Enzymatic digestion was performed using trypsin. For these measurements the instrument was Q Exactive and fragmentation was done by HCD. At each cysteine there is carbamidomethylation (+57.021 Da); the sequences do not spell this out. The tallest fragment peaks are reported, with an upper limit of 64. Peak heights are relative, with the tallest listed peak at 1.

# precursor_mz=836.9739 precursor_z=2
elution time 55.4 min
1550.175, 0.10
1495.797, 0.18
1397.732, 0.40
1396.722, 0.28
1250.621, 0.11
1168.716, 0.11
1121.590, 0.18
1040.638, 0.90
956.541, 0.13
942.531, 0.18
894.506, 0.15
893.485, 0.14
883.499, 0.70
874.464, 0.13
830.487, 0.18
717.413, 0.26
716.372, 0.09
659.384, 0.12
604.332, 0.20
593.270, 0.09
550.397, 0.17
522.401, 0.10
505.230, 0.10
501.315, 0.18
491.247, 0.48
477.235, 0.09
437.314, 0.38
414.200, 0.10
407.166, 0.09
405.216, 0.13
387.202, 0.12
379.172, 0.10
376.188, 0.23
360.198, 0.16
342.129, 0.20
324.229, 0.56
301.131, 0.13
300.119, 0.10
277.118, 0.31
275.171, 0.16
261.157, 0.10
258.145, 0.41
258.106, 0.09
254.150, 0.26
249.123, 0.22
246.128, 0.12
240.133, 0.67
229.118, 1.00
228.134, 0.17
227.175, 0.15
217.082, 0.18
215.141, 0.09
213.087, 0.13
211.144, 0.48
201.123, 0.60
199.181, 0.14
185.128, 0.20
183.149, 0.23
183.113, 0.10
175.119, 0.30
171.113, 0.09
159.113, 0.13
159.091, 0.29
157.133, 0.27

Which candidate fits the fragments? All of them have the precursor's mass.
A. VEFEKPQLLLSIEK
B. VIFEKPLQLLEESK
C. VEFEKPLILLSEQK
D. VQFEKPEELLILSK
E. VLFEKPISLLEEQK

Option C, VEFEKPLILLSEQK.

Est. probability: 90%
Peak annotations: 275.171 is y2 | 491.247 is y4 | 604.332 is y5 | 717.413 is y6 | 1040.638 is y9 | 1168.716 is y10 | 229.118 is b2 | 376.188 is b3 | 505.230 is b4 | 956.541 is b8 | 258.145 is y2-NH3 | 201.123 is a2 | 477.235 is a4 | 324.229 is int PLI | 387.202 is int FEK-H2O | 405.216 is int FEK | 437.314 is int PLIL | 550.397 is int PLILL